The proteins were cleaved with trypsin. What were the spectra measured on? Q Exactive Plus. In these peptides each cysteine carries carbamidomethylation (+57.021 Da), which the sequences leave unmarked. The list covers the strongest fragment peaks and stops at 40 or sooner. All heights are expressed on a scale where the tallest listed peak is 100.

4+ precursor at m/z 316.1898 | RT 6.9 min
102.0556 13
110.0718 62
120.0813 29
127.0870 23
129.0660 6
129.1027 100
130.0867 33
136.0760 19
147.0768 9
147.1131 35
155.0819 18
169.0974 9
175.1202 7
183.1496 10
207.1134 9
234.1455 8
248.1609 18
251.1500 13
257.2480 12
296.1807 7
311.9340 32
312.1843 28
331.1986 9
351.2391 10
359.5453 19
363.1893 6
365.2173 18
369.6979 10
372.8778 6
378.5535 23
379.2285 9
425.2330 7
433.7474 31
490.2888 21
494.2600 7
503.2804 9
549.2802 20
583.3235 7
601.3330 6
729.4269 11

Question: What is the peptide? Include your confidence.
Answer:
1. KGPLHLREPSK (99%)

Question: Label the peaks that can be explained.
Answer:
ion	m/z
Imm-E	102.0556
Imm-H	110.0718
internal GP-CO	127.0870
y1-H2O	129.1027
y1-NH3	130.0867
y1	147.1131
internal GP	155.0819
b2-NH3	169.0974
y2	234.1455
internal LH	251.1500
p-NH3^4	311.9340
p-NH3^4 iso1	312.1843
y3	331.1986
y9^3	359.5453
y6^2	365.2173
y10^3	378.5535
y7-NH3^2	425.2330
y7^2	433.7474
y8^2	490.2888
y6	729.4269

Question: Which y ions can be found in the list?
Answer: y1, y2, y3, y6, y7, y8, y9 and y10.